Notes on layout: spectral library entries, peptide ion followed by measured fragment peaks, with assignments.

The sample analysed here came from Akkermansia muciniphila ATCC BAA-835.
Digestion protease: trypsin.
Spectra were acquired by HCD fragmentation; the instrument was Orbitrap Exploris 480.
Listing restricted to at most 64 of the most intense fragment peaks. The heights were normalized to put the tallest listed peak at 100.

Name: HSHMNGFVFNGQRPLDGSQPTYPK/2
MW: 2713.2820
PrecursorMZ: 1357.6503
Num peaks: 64
110.0713 6 immonium H
150.8953 6
150.9129 13
150.9511 8
150.9686 16
151.0243 6
225.0973 6 b2
244.1653 12 y2
314.1370 5
326.1358 5
344.1517 4 b3-H2O
362.1591 7 b3
384.1315 4
407.2290 8 y3
493.1936 6 b4
605.3289 34 y5
607.2367 8 b5
664.2668 3 b6
811.3278 6 b7
877.4421 57 y8
910.4001 9 b8
919.4363 4 b16++
919.9346 7 b16++ 13C
920.4163 4
992.4781 4 y9
1035.0900 4
1047.0034 3
1047.4750 5
1055.9957 11
1057.4579 4 b9
1124.5234 6
1146.0364 10 b21-NH3++
1155.0383 12
1171.5156 3 b10
1172.5073 4
1177.5659 5
1202.6060 5 y11
1203.6050 6 y11 13C
1213.5800 5
1214.0662 7
1219.0590 5
1222.5768 22
1227.5682 21 b22-NH3++
1236.0834 5 b22++
1236.5737 57 y22-H2O++
1246.1082 34
1281.0883 4
1285.0925 7
1289.6223 18
1290.5962 7
1294.1095 11
1295.0767 5
1331.6415 3
1337.1244 3
1340.1455 7
1340.6400 19
1349.1499 50 precursor-NH3++
1349.6454 100 precursor-NH3++ 13C
1359.5303 5
1513.6874 4
1805.8804 3
1837.8772 8 b16
1838.8635 21
1839.8440 13
Confidence: 99%

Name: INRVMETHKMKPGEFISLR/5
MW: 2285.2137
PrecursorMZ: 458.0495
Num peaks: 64
104.0529 7 immonium M
110.0711 14 immonium H
120.0808 15 immonium F
129.1021 22
169.1343 5
175.1188 15 y1
185.1648 25
199.1804 30
213.1599 11
227.1756 39
228.1591 4
244.1664 4
272.1734 4
280.1641 13
288.2037 9 y2
345.6839 19
375.2349 61 y3
408.2117 9
459.7575 5 y8++
481.6019 7 y12+++
482.2673 4
488.3207 19 y4
489.3159 4
498.7573 8
508.8039 17
513.5893 8
515.2850 10 y13+++
539.5359 11
539.7875 14
540.0372 15
544.0406 94
544.2902 100
545.0347 6
551.2855 5 b14+++
551.6163 6 b14+++ 13C
553.2820 12
559.3199 62
562.6154 11
566.3199 10
572.3631 10
585.3015 5
590.3310 8
590.9760 14
594.6378 6
600.3078 19 b15+++
605.3518 6
630.3105 10
635.3873 11 y5
653.3676 13 y11++
664.2757 5
672.3968 7
689.3930 12
690.3607 60
700.4001 6
701.4022 29
702.4047 48
713.3858 4 y12-NH3++
731.3512 7
769.8912 4
801.4727 10
803.4437 11 y7-H2O
821.4537 4 y7
918.4996 11 y8
919.5189 4
Confidence: 99%

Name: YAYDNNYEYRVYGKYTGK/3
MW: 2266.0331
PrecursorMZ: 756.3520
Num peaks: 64
113.0011 2
113.0566 2
119.0489 2
129.1021 7 y1-H2O
136.0755 100 immonium Y
147.1125 2 y1
186.1234 2 y2-H2O
204.1341 5 y2
207.1127 52 a2
235.1076 27 b2
251.1031 2 int YD-CO
279.0976 3 int YD
305.1820 10 y3
450.2346 2 y4-H2O
468.2451 9 y4
507.1809 2 int YDNN
513.1941 2 b4
596.3419 2 y5
617.8318 6 y10++
639.3572 2
653.3618 5 y6
678.3236 2
678.6519 3
682.3515 5 y11++
724.3708 2
747.4080 2
747.8923 2
748.4096 3
751.0250 2
763.8855 7 y12++
776.4312 2
812.3929 2 y13-NH3++
816.4213 3 y7
820.9081 7 y13++
865.3879 2
868.9336 2
869.4201 4 y14-NH3++
871.3968 2
877.9302 21 y14++
915.4473 2
915.9113 2
918.4285 1
926.4422 4 y15-H2O++
926.9323 8 y15-NH3++
935.4420 31 y15++
940.9240 2
941.4289 3
952.9333 3
976.5401 4
988.4474 2
999.4578 2
1007.9736 6 y16-H2O++
1008.4653 10 y16-NH3++
1016.9756 50 y16++
1043.5063 2
1043.9880 5 y17-NH3++
1052.4978 23 y17++
1053.9515 2
1217.5396 2
1234.6562 2 y10
1363.7106 2 y11
1380.6022 2
1402.6418 2
1565.7030 3
Confidence: 99%

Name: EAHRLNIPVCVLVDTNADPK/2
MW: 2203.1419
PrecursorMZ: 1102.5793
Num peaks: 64
122.5130 5
122.5562 2
122.5688 9
122.6244 4
129.1023 9 y1-H2O
147.1126 6 y1
226.1552 12 y2-H2O
244.1656 100 y2
359.1920 5 y3
402.1613 3 int DTNA
430.2285 3 y4
494.2479 3 b4
512.2914 2 int PVCVL
517.1873 3
544.2738 3 y5
567.2980 4 b10++
589.3377 3
607.3339 2 b5
616.2591 3
616.8326 12 b11++
617.3432 5
645.3212 14 y6
673.3730 6 b12++
721.3693 4 b6
722.9105 2 b13++
729.3357 2
760.3463 7 y7
780.4150 3 b14++
790.4158 2 y15-H2O++
806.4645 7 a7
817.4379 3 b7-NH3
834.4584 24 b7
859.4185 3 y8
901.4806 6
906.0067 3
923.4861 3 b17++
971.9941 4 b18-H2O++
972.4946 9 y9
981.0012 33 b18++
981.5023 45 b18++ 13C
1002.5519 2 y18++
1030.5745 5 b9
1038.0544 2 y19++
1038.5488 4 y19++ 13C
1054.5385 2 y10-NH3
1084.5460 2
1085.5574 5
1093.5884 12 precursor-H2O++
1094.0741 25 precursor-NH3++
1094.5621 20
1095.0450 6
1127.5427 7
1133.5902 3 b10
1174.5959 2
1232.6582 7 b11
1345.7528 6 b12
1346.7362 5
1370.7003 7 y13
1416.8210 2 a13
1444.8096 7 b13
1559.8390 10 b14
1561.8221 4
1846.9663 2
1961.0287 21
Confidence: 99%

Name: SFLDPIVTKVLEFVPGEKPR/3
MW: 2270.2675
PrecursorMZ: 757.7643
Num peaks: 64
101.0710 5
104.0530 5
120.0807 28 immonium F
129.1022 42
136.0756 9
175.1193 5 y1
183.1492 7 int PI-CO
207.1129 59 a2
211.1443 8 int PI
221.1285 62
233.1650 4
235.1078 41 b2
249.1235 16
272.1722 5 y2
310.2122 4 int PIV
326.1712 5 int LDP
342.1957 31 y6++
348.1920 9 b3
400.2667 5 y3
403.2128 10
408.1391 6
463.2187 10 b4
532.2554 5
539.3546 5 int PIVTK
563.8415 4
586.3300 7 y5
603.6920 6
629.3608 5
638.4263 6 int PIVTKV
683.3836 100 y6
747.3810 7
750.4338 6 y13++
751.4954 4
772.4267 4 b7
782.4533 10 y7
799.9677 7 y14++
817.4844 5
837.9399 4
838.4325 6
844.1191 5
849.4733 10
849.7218 8
880.5636 5
887.4828 5
905.0370 43 y16++
929.5231 13 y8
938.5147 4
962.5494 18 y17++
980.0096 7
1011.5490 5
1011.8027 5
1019.0944 13 y18++
1027.6207 6
1044.5425 5
1058.5642 13 y9
1100.6266 4 b10
1101.5872 5
1126.6813 7
1131.9617 5
1171.6464 16 y10
1201.6116 9
1270.7125 13 y11
1342.7754 5
1499.8622 4 y13
Confidence: 99%